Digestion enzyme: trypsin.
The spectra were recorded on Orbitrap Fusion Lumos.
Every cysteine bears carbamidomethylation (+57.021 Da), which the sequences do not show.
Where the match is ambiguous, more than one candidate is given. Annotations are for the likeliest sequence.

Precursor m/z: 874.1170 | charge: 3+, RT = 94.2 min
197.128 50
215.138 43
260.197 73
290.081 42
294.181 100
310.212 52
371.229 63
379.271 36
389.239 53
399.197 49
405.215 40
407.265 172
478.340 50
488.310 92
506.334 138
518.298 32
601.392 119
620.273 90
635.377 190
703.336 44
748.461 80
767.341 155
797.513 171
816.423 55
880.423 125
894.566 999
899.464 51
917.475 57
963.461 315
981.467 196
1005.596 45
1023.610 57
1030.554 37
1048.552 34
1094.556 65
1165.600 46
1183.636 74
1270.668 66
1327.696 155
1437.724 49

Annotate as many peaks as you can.
260.197: y(2)
389.239: y(3)
488.310: y(4)
601.392: y(5)
797.513: y(7)
894.566: y(8)
1023.610: y(9)
1183.636: y(10)
1270.668: y(11)
1327.696: y(12)
620.273: b(6)
767.341: b(7)
880.423: b(8)
981.467: b(9)
1094.556: b(10)
1165.600: b(11)
371.229: y(3)-H2O
1005.596: y(9)-H2O
816.423: b(8)-CH4SO
917.475: b(9)-CH4SO
963.461: b(9)-H2O
1030.554: b(10)-CH4SO
197.128: PV internal
215.138: LT internal
290.081: CE internal
294.181: PPV internal
310.212: PVL internal
407.265: PPVL internal
506.334: PPVLV internal
635.377: PPVLVE internal

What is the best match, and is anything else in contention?
SKGM(+15.99)EAFLTIAQGSCEPPVLVELK
Probability: 99%

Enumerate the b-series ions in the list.
b6, b7, b8, b9, b10 and b11.